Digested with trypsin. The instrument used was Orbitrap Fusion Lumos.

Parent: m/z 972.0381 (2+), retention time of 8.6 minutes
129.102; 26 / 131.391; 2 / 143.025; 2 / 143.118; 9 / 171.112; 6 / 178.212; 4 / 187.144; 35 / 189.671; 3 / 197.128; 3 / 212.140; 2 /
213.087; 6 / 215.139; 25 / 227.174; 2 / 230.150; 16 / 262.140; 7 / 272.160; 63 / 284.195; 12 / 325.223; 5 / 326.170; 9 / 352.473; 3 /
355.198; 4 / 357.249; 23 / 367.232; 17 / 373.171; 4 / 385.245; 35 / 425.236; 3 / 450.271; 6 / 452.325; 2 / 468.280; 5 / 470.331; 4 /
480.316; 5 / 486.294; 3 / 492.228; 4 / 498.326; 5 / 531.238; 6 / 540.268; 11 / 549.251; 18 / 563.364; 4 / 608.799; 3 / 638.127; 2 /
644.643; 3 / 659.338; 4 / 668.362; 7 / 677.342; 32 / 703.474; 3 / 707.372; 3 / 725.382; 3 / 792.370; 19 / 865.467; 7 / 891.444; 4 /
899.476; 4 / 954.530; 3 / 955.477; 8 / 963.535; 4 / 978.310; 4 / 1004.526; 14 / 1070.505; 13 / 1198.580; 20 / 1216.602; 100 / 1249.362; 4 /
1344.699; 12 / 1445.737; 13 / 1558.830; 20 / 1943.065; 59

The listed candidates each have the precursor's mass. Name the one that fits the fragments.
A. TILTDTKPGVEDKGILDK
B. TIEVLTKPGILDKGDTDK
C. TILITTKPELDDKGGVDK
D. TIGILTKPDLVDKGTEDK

Answer: D
The counts of b and y ions that match are 2 for A, 4 for B, 2 for C and 16 for D.

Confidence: 99%
Interpreted peaks:
y(11) 1216.60
b(3) 272.16
p 1943.07
b(4) 385.25
a(2) 187.14
y(6) 677.34
y(1)-H2O 129.10
b(2) 215.14
a(4) 357.25
y(14) 1558.83
y(7) 792.37
y(5) 549.25
b(4)-H2O 367.23
TK internal 230.15
y(9) 1004.53
y(13) 1445.74
IGI internal 284.20
y(12) 1344.70
PDLVD internal 540.27
PDL internal 326.17
IG-CO internal 143.12
y(2) 262.14
PDLVDK internal 668.36
IG internal 171.11
y(5)-H2O 531.24
PD internal 213.09
b(5)-H2O 480.32
b(5) 498.33
y(6)-H2O 659.34
a(5) 470.33
y(8) 891.44
y(4) 492.23
y(3)-H2O 373.17
y(11)++ 608.80
PDLV internal 425.24
b(2)-H2O 197.13
TK-H2O internal 212.14
IL internal 227.17